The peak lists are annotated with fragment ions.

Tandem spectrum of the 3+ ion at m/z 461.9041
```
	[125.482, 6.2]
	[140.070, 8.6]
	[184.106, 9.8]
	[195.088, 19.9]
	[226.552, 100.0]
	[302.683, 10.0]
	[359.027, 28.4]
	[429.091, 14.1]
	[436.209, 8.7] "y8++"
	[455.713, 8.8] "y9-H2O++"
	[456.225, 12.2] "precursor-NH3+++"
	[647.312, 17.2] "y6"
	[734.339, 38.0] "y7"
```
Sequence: QTLLGHSGQDTAR
Probability correct: 90%
Mods: none
Elemental formula: C56H94N20O21
Monoisotopic mass: 1382.6902 Da
Error: +0.2 ppm
Matched intensity: 30%
Measured neutral mass: 1382.690 Da
Order not shown by the fragments: Q1-G5, G8-R13

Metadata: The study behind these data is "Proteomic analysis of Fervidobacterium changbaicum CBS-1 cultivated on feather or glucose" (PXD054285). Sampled organism(s): Fervidobacterium changbaicum. Recorded for this sample: strain: CBS-1; genome: CP026721. Digestion was done with trypsin. Data acquired on Orbitrap Exploris 480.